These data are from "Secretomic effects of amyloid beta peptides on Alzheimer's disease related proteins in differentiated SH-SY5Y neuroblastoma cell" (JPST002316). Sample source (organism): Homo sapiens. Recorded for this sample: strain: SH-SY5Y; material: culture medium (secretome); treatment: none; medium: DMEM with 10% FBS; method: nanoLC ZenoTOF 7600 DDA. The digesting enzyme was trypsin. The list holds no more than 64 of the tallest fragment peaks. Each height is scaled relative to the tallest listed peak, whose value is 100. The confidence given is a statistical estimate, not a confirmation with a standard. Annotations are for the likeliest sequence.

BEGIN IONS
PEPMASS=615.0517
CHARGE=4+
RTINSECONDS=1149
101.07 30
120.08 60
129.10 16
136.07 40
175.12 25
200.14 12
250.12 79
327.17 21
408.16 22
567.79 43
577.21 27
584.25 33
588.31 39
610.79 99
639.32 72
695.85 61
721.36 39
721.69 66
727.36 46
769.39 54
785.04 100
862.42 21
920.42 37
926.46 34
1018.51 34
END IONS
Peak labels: 175.12 [y1], 639.32 [y10²⁺], 695.85 [y11²⁺], 769.39 [y12²⁺], 862.42 [y14²⁺], 926.46 [y15²⁺], 727.36 [y18³⁺], 250.12 [a2], 101.07 [Imm-Q], 120.08 [Imm-F], 136.07 [Imm-Y]
Call: NYQEAKDAFLGSFLYEYSRR, probability 90%
Modifications: none
Theoretical neutral mass: 2456.1761 Da
Matched intensity: 47%
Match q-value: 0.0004
Protein's organism: Bos taurus
Precursor neutral mass: 2456.178 Da
Residues the ladder does not order: N1-Y2, Q3-A5, D7-A8, G11-R19